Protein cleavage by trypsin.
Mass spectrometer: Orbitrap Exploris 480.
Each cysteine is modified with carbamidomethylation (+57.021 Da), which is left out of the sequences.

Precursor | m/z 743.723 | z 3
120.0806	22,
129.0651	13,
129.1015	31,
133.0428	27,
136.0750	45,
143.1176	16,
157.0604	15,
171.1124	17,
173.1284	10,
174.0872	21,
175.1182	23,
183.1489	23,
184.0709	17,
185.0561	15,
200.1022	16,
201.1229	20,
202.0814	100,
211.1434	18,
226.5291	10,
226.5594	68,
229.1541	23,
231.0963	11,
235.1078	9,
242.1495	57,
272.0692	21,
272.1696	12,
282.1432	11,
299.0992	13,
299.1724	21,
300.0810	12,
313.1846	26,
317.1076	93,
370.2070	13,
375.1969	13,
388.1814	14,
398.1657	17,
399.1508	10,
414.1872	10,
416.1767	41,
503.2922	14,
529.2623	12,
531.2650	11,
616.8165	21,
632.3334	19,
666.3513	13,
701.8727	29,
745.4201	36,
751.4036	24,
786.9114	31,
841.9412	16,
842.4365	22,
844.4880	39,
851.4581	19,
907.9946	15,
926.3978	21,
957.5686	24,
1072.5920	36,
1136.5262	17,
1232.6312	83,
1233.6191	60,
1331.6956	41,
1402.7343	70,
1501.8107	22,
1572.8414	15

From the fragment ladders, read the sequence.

The neutral mass of the precursor (m/z 743.723, 3+) is 2228.147 Da.

y fragments, read from the C-terminus, starting with one water and one proton (19.018):
y1 175.1182: +156.1004 = R
y3 375.1969: +200.0787 = perhaps A + E (order unknown)
y4 503.2922: +128.0953 = K
y5 632.3334: +129.0412 = E
y6 745.4201: +113.0867 = L/I
y7 844.4880: +99.0679 = V
y8 957.5686: +113.0806 = L/I
y9 1072.5920: +115.0234 = D
y10 1232.6312: +160.0392 = C(+57.02)
y11 1331.6956: +99.0644 = V
y12 1402.7343: +71.0387 = A
y13 1501.8107: +99.0764 = V
y14 1572.8414: +71.0307 = A
Between the last y ion and the whole peptide (MH+): 656.31 = an unread stretch

From the N-terminus, the b series, with one proton (1.007) as its origin:
b2 202.0814: +201.0741 = perhaps N + S (order unknown)
b3 317.1076: +115.0262 = D
b4 416.1767: +99.0691 = V
b5 529.2623: +113.0856 = L/I

Across the two ladders, b 529.2623 to the complement of y 1572.8414: 128.06 = Q

Together the steps give <201.0741>DVLQAVAVCDLVLEK<200.0787>R, with each open stretch written as its mass. I and L are not distinguished.

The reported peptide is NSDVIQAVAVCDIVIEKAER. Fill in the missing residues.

201.0741 Da is NS, whose residues add up to 201.075.
200.0787 Da is AE, whose residues add up to 200.080.
The peptide's calculated mass is 2228.147 Da.

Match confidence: confident, 99%
Ion assignments:
- 133.0428: imm C(cam)
- 143.1176: internal AV-CO
- 171.1124: internal AV
- 174.0872: a2
- 175.1182: y1
- 184.0709: b2-H2O
- 185.0561: b2-NH3
- 200.1022: internal QA
- 202.0814: b2
- 242.1495: internal IQ
- 299.0992: b3-H2O
- 299.1724: internal QAV
- 300.0810: b3-NH3
- 313.1846: internal IQA
- 317.1076: b3
- 370.2070: internal QAVA
- 375.1969: y3
- 388.1814: a4
- 398.1657: b4-H2O
- 399.1508: b4-NH3
- 416.1767: b4
- 503.2922: y4
- 529.2623: b5
- 616.8165: y10^2
- 632.3334: y5
- 666.3513: y11^2
- 701.8727: y12^2
- 745.4201: y6
- 751.4036: y13^2
- 841.9412: y15-H2O^2
- 842.4365: y15-NH3^2
- 844.4880: y7
- 957.5686: y8
- 1072.5920: y9
- 1232.6312: y10
- 1331.6956: y11
- 1402.7343: y12
- 1501.8107: y13
- 1572.8414: y14